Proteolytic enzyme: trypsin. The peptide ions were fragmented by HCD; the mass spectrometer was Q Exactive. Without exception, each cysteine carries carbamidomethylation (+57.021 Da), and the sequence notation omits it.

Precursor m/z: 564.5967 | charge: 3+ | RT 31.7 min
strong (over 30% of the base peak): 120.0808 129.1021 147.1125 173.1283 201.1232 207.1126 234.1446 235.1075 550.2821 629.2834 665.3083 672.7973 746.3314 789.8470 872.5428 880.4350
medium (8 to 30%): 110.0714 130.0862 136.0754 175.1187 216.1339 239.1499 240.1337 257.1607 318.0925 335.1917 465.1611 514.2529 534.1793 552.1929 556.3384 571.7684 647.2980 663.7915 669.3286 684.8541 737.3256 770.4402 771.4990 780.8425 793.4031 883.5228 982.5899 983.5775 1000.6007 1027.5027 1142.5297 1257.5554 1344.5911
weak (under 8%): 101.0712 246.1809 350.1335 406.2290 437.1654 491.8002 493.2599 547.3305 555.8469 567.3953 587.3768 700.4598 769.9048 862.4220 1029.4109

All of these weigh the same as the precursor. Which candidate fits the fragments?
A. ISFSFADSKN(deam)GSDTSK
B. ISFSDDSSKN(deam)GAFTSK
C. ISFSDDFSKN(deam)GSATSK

Answer: C (ISFSDDFSKN(deam)GSATSK). Tally of matched b and y ions: 10 for A, 14 for B and 20 for C.

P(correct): 0.99
Fragment ions: 120.08 = immonium F | 129.10 = y1-H2O | 130.09 = y1-NH3 | 147.11 = y1 | 173.13 = a2 | 201.12 = b2 | 207.11 = internal-SF-CO | 216.13 = y2-H2O | 234.14 = y2 | 235.11 = internal-SF | 318.09 = internal-SDD | 335.19 = y3 | 350.13 = internal-FSD | 406.23 = y4 | 437.17 = internal-SFSD | 465.16 = internal-FSDD | 493.26 = y5 | 514.25 = y10++ | 550.28 = y6 | 571.77 = y11++ | 629.28 = y12++ | 647.30 = y7-H2O | 663.79 = y13-H2O++ | 665.31 = y7 | 672.80 = y13++ | 737.33 = y14-H2O++ | 746.33 = y14++ | 780.84 = y15-H2O++ | 789.85 = y15++ | 793.40 = y8 | 862.42 = y9-H2O | 880.44 = y9 | 1027.50 = y10 | 1142.53 = y11 | 1257.56 = y12 | 1344.59 = y13